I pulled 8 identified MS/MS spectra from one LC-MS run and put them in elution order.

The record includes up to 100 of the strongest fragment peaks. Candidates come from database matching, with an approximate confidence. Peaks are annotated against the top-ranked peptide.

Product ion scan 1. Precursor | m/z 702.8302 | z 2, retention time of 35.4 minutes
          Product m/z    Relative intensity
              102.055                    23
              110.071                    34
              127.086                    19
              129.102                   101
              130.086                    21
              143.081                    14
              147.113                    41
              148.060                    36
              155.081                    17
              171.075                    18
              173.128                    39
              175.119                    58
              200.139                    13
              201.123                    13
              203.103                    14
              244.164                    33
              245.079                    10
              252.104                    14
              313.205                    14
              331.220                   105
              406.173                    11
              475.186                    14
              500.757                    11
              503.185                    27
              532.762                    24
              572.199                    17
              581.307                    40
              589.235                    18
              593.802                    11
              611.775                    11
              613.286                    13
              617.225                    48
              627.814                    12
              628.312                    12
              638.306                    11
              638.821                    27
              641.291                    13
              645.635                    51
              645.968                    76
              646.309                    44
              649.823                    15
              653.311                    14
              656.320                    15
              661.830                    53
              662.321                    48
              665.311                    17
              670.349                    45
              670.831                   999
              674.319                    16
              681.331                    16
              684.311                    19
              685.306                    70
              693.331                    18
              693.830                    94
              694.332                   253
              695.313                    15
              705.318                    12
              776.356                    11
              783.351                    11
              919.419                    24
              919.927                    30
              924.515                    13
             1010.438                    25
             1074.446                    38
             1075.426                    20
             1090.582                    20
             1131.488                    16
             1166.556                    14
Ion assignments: [(102.055, "imm(E)"), (127.086, "a2"), (155.081, "b2"), (175.119, "y1"), (331.220, "y2"), (532.762, "y8(2+)"), (665.311, "y11-H2O(2+)"), (670.831, "precursor-CH4SO(2+)"), (674.319, "y11(2+)"), (693.830, "precursor-H2O(2+)"), (1010.438, "b10-CH4SO"), (1074.446, "b10")]
Sequences that fit:
1. GPGETQLEM(ox)DRR - 0.90

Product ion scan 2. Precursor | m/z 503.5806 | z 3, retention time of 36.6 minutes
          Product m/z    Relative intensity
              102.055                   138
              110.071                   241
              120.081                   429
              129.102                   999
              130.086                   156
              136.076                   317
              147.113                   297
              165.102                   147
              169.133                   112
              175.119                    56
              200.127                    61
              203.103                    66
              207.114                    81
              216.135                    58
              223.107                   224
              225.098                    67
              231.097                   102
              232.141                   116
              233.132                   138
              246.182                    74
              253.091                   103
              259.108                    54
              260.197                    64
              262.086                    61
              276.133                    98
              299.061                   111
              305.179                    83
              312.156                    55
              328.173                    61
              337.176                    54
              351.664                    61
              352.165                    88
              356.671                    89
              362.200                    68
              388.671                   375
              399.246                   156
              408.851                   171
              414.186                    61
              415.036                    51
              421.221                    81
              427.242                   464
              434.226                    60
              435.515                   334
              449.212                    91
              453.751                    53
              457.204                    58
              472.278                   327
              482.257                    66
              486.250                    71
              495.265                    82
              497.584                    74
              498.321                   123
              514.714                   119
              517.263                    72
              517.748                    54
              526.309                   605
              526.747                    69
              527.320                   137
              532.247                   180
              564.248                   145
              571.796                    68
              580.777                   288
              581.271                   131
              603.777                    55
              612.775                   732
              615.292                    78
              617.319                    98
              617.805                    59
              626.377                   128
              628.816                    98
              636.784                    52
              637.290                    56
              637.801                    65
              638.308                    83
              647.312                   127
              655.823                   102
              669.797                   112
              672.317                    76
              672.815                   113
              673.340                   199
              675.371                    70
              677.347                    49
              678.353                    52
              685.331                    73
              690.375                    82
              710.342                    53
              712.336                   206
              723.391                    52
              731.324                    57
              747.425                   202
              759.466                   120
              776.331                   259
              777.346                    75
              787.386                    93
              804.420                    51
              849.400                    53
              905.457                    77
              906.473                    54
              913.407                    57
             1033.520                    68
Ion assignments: [(102.055, "imm(E)"), (120.081, "imm(F)"), (129.102, "y1-H2O"), (130.086, "y1-NH3"), (147.113, "y1"), (259.108, "b2-NH3"), (276.133, "b2"), (497.584, "precursor-H2O(3+)"), (517.263, "y10(2+)"), (637.290, "b12-H2O(2+)"), (672.317, "y13-H2O(2+)"), (672.815, "b13-H2O(2+)"), (675.371, "y6"), (787.386, "y7-NH3"), (804.420, "y7"), (905.457, "y8"), (1033.520, "y10")]
Sequences that fit:
1. FQAEGATEEEAKAK - 0.90

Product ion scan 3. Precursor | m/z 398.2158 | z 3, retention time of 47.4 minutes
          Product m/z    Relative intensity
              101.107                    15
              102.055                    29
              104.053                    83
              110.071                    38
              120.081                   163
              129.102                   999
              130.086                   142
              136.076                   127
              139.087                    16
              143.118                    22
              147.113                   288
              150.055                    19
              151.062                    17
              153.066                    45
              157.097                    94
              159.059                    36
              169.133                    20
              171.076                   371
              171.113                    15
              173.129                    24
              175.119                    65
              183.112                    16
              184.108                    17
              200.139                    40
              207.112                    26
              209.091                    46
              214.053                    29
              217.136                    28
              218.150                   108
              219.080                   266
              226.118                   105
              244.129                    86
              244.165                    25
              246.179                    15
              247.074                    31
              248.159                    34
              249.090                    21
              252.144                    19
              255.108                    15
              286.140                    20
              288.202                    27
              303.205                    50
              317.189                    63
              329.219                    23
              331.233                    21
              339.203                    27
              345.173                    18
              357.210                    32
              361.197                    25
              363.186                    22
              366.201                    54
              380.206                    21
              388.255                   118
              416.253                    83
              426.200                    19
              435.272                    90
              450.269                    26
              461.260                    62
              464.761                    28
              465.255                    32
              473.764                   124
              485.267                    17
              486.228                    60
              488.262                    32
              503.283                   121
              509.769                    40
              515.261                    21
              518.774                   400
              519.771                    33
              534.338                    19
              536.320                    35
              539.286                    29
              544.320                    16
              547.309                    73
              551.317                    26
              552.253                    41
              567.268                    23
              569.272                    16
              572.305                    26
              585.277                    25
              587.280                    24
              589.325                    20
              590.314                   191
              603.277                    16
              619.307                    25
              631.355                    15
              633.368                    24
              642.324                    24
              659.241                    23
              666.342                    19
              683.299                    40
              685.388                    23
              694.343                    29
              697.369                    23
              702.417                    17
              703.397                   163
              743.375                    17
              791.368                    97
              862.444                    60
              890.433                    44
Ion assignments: [(101.107, "imm(K)"), (120.081, "imm(F)"), (129.102, "a2"), (130.086, "y1-NH3"), (139.087, "b2-H2O"), (147.113, "y1"), (157.097, "b2"), (244.129, "a3"), (246.179, "y2"), (303.205, "y3"), (363.186, "b7-H2O(2+)"), (450.269, "y4"), (461.260, "y8(2+)"), (486.228, "int DRVD"), (509.769, "y9-H2O(2+)"), (515.261, "b10-NH3(2+)"), (518.774, "y9(2+)"), (551.317, "y5"), (642.324, "b6"), (666.342, "y6"), (743.375, "b7"), (862.444, "a8"), (890.433, "b8")]
Sequences that fit:
1. GVDRVDTFGVK - 0.99

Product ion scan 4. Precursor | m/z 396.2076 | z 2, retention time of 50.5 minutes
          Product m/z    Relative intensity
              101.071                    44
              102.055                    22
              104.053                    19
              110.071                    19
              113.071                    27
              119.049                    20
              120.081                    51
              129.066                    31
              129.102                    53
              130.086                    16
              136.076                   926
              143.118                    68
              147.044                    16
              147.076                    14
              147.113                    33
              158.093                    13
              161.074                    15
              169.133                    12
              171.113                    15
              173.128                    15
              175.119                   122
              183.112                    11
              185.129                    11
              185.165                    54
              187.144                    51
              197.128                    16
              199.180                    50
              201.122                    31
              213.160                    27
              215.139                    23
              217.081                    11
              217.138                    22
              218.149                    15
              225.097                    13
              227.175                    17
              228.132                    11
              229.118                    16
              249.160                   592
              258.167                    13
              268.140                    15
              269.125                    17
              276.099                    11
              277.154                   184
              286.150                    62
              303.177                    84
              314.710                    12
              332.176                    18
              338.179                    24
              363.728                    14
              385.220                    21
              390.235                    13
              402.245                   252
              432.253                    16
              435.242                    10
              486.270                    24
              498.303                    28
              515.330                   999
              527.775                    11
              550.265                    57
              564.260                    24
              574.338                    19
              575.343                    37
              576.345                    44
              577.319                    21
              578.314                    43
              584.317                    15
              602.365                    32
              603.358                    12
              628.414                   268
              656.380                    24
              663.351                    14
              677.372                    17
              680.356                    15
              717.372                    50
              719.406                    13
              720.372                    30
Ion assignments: [(101.071, "a2"), (104.053, "imm(M)"), (129.066, "b2"), (158.093, "y1-NH3"), (175.119, "y1"), (332.176, "y5(2+)"), (435.242, "y3"), (486.270, "y4-CH4SO"), (550.265, "y4"), (663.351, "y5"), (720.372, "y6")]
Sequences that fit:
1. AGLDM(ox)LR - 0.90

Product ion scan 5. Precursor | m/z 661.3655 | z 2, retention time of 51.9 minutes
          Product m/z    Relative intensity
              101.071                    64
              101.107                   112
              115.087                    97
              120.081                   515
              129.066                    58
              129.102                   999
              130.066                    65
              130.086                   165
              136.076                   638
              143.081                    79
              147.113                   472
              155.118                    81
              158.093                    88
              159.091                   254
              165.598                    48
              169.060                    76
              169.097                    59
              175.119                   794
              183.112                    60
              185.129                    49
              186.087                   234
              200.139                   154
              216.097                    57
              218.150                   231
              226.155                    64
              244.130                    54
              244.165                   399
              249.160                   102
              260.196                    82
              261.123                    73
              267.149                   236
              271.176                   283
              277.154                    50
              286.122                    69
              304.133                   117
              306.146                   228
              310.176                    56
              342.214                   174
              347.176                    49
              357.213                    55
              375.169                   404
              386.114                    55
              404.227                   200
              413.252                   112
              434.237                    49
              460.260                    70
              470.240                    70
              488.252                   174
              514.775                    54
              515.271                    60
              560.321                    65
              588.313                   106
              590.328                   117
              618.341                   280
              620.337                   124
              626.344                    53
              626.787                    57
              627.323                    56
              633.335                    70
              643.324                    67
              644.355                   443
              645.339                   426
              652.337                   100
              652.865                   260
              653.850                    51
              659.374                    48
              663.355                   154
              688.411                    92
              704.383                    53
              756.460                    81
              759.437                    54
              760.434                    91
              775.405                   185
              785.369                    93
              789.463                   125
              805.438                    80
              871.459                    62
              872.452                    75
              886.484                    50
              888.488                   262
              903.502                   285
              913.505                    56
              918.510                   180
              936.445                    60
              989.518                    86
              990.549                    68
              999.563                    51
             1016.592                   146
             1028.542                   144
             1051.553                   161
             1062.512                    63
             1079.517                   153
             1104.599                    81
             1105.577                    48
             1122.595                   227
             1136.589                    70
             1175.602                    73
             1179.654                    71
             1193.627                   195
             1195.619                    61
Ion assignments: [(101.107, "a1"), (129.102, "y1-H2O"), (130.086, "y1-NH3"), (136.076, "imm(Y)"), (147.113, "y1"), (159.091, "imm(W)"), (183.112, "b2-NH3"), (200.139, "b2"), (218.150, "y2"), (271.176, "b3"), (306.146, "int AAY"), (404.227, "y3"), (434.237, "b4"), (560.321, "y5"), (588.313, "b11(2+)"), (775.405, "y7"), (871.459, "y8-NH3"), (888.488, "y8"), (918.510, "b9"), (1051.553, "y9"), (1104.599, "b10"), (1105.577, "y10-NH3"), (1122.595, "y10"), (1175.602, "b11"), (1193.627, "y11")]
Sequences that fit:
1. KAAYLNTGVWAK - 0.99

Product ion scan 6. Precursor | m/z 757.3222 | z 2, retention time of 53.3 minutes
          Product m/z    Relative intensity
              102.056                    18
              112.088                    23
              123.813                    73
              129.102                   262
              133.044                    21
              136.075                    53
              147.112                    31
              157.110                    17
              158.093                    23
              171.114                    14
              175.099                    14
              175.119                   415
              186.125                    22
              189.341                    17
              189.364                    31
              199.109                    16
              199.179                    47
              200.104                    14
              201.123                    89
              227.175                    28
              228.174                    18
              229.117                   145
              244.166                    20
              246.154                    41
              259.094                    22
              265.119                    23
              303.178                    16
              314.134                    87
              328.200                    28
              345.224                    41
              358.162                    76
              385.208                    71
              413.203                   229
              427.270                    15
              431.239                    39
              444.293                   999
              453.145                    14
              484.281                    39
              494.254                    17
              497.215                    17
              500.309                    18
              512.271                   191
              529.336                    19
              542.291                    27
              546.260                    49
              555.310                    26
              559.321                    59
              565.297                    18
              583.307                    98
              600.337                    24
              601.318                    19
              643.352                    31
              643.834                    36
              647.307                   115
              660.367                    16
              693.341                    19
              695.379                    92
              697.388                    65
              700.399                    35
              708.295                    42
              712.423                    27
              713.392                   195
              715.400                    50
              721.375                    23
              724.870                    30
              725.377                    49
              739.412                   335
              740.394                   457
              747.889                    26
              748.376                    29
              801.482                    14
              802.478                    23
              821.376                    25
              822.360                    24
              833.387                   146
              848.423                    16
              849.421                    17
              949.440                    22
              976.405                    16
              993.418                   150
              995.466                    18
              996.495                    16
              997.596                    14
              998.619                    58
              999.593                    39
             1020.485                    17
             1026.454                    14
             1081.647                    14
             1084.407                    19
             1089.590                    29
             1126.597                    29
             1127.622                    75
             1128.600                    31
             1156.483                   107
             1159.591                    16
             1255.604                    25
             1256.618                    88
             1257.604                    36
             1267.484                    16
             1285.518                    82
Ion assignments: [(102.056, "imm(E)"), (112.088, "imm(R-NH3)"), (133.044, "imm(C(cam))"), (136.075, "imm(Y)"), (157.110, "y1-H2O"), (158.093, "y1-NH3"), (175.119, "y1"), (201.123, "a2"), (229.117, "b2"), (303.178, "y2"), (358.162, "b3"), (431.239, "y3"), (453.145, "int EYC(cam)"), (497.215, "y7(2+)"), (546.260, "y4"), (647.307, "y5"), (833.387, "y6"), (976.405, "y7-NH3"), (993.418, "y7"), (1156.483, "y8"), (1285.518, "y9")]
Sequences that fit:
1. VEEYC(cam)WTDQQR - 0.99

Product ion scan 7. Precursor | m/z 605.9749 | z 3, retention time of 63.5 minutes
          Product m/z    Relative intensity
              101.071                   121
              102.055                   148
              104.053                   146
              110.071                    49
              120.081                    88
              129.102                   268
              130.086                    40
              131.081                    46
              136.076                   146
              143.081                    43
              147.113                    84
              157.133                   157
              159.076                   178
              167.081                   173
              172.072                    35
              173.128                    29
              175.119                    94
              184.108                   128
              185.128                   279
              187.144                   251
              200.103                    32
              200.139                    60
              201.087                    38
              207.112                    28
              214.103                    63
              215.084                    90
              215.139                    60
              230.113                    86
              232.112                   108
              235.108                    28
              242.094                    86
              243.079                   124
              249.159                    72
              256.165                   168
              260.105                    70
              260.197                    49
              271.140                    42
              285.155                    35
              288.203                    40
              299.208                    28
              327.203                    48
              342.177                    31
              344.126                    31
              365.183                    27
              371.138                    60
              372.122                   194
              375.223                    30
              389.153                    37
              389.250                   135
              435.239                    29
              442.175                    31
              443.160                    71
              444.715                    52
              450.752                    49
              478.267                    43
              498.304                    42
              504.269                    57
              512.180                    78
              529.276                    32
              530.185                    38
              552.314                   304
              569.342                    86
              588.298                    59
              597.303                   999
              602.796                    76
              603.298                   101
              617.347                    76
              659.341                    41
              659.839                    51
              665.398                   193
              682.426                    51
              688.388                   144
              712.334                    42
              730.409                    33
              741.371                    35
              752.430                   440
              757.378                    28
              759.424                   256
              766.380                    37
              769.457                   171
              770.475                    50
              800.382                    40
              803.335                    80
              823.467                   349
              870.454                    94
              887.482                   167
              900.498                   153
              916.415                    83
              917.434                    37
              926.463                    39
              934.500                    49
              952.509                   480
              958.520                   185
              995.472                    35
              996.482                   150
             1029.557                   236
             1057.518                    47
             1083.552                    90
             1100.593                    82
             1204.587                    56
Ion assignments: [(101.071, "imm(Q)"), (104.053, "imm(M)"), (110.071, "imm(H)"), (129.102, "y1-H2O"), (130.086, "y1-NH3"), (147.113, "y1"), (184.108, "b4-H2O(2+)"), (200.139, "b2"), (450.752, "y8(2+)"), (498.304, "y4"), (552.314, "y5-NH3"), (569.342, "y5"), (665.398, "y6-NH3"), (682.426, "y6"), (752.430, "y7-NH3"), (769.457, "y7"), (800.382, "y15-NH3(2+)"), (803.335, "b8"), (900.498, "y8"), (916.415, "b9")]
Sequences that fit:
1. AKQGMDDGIMSIAHLTK - 0.98
Further peaks fit a co-eluting peptide: QMEASLYTLR, charge 2, m/z 606.31; its peaks: y1 175.119, b2 260.105, y2 288.203, y3 389.250, y7 823.467, y8 952.509, y9 1083.552

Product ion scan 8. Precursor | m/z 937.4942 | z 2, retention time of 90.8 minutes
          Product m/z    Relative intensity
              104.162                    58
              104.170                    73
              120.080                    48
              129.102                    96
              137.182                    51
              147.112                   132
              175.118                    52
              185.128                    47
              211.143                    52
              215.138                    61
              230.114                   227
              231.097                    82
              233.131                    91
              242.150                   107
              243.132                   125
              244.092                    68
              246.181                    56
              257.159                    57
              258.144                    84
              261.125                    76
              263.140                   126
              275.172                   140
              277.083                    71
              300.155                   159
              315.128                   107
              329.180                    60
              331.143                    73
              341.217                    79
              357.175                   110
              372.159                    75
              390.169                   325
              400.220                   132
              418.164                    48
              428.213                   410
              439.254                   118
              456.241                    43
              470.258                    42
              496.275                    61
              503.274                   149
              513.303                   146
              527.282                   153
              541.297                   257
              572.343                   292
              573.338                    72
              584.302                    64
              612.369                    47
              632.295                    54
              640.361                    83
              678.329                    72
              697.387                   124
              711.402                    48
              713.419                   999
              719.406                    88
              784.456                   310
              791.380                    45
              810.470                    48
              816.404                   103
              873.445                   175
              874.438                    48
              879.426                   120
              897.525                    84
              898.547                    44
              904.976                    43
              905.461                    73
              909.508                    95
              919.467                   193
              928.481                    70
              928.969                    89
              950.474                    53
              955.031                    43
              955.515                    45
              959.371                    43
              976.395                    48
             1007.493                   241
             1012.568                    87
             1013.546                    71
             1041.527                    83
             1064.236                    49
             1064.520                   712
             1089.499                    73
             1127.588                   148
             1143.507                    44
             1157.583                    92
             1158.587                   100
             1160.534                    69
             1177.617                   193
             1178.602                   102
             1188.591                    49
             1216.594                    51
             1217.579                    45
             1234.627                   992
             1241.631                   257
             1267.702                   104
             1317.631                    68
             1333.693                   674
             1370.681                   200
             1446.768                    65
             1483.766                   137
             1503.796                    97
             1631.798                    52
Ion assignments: [(120.080, "imm(F)"), (129.102, "y1-H2O"), (147.112, "y1"), (185.128, "b2"), (242.150, "int AGI"), (244.092, "int DAG"), (246.181, "y2"), (300.155, "b3"), (315.128, "int ADAG"), (329.180, "int TQV"), (341.217, "int AGIV"), (357.175, "int DAGI"), (400.220, "a5"), (428.213, "b5"), (513.303, "a6"), (541.297, "b6"), (572.343, "y5"), (612.369, "a7"), (640.361, "b7"), (697.387, "b8"), (719.406, "y6"), (810.470, "b9"), (928.481, "precursor-H2O(2+)"), (950.474, "y8"), (1007.493, "y9"), (1064.520, "y10"), (1234.627, "y12"), (1333.693, "y13"), (1446.768, "y14"), (1503.796, "y15")]
Sequences that fit:
1. IADAGIVGLGGAC(cam)FPTQVK - 0.99
Further peaks fit a co-eluting peptide: IEM(ox)LENDDLAPLIDQK, charge 2, m/z 936.97; its peaks: b2 243.132, y2 275.172, b3 390.169, b5 632.295, y6 713.419, y7 784.456, b8 976.395, y9 1012.568, y10 1127.588, y11 1241.631, y12 1370.681, y13 1483.766

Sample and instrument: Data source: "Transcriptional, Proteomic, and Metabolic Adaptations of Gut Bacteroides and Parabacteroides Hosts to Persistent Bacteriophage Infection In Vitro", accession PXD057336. The proteins were cleaved with trypsin. The peptide ions were fragmented by HCD; the mass spectrometer was Orbitrap Exploris 480.